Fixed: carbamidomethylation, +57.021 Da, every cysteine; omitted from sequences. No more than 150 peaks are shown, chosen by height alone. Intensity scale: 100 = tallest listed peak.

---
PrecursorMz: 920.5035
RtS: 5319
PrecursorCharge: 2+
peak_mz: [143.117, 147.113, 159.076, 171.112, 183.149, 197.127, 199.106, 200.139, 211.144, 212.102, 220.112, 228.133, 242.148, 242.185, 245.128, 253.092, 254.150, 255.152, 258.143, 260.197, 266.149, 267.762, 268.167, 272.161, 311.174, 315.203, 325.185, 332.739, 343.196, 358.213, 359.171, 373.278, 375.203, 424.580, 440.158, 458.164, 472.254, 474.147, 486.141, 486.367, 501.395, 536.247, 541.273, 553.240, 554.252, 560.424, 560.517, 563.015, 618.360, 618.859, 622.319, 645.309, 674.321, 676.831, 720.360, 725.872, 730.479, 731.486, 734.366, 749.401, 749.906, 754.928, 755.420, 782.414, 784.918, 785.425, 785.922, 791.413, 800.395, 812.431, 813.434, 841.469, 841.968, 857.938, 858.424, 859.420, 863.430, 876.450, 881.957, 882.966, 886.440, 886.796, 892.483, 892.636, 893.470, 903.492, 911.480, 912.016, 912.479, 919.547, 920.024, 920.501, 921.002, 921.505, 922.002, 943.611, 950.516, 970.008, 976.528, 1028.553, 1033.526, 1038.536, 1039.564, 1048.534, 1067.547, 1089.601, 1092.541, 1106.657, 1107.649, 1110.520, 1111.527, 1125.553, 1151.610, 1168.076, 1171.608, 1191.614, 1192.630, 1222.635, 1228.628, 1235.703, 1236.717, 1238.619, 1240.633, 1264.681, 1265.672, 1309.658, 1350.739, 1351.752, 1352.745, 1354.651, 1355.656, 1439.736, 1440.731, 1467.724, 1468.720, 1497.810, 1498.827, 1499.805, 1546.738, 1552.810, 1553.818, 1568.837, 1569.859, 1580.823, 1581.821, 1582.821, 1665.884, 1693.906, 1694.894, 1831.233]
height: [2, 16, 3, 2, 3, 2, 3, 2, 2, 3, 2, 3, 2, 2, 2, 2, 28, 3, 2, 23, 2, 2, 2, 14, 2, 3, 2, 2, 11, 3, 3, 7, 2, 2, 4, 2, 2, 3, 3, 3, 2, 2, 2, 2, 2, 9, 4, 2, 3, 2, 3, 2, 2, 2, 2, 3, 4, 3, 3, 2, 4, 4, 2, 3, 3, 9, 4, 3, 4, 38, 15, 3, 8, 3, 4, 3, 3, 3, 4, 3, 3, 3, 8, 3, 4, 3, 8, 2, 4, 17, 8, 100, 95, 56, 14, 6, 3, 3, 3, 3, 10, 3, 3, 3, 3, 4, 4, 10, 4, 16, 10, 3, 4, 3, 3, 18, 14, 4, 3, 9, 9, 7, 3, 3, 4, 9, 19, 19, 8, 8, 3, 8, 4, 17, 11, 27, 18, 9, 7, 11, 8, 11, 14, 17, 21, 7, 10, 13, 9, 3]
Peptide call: GTLAFDEYGRPFLIIK
ID confidence: 99%
Lower-ranked matches: n/a
Mass error: -0.3 ppm
Share of listed intensity explained: 60%
Cleavages seen: 12 of 15
Precursor neutral mass: 1838.992 Da
Residues the ladder does not order: G1-T2, G9-R10, P11-F12
Annotated peaks: y1 (147.11), y2 (260.20), y3 (373.28), y4 (486.37), y6 (730.48), y8 (943.61), y9 (1106.66), y10 (1235.70), y10^2 (618.36), y11 (1350.74), y12 (1497.81), y12^2 (749.40), y13 (1568.84), y13^2 (784.92), y14^2 (841.47), b2 (159.08), b3 (272.16), b4 (343.20), b10 (1110.52), b12 (1354.65), b13 (1467.72), b13^2 (734.37), b14 (1580.82), b15 (1693.91), y2-H2O (242.19), b3-H2O (254.15), b4-H2O (325.19), b5-H2O (472.25), a4 (315.20), a13 (1439.74), a14 (1552.81), precursor-H2O^2 (911.48), precursor^2 (920.50), int. PF (245.13), int. PFL (358.21), b3-H2O 13C (255.15), y10^2 13C (618.86), y6 13C (731.49), y12^2 13C (749.91), precursor^2 13C (921.00), precursor^2 13C2 (921.51), precursor^2 13C3 (922.00), b10 13C (1111.53), y10 13C (1236.72), y11 13C (1351.75), y11 13C2 (1352.75), b12 13C (1355.66), a13 13C (1440.73), b13 13C (1468.72), a14 13C (1553.82), b14 13C (1581.82), b14 13C2 (1582.82)

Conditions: Taxon: Homo sapiens. Sample conditions: strain: NB4; material: cells; medium: RPMI-1640; method: label-free nanoLC-MS/MS, Q Exactive, Top10 HCD. Frag. method: HCD.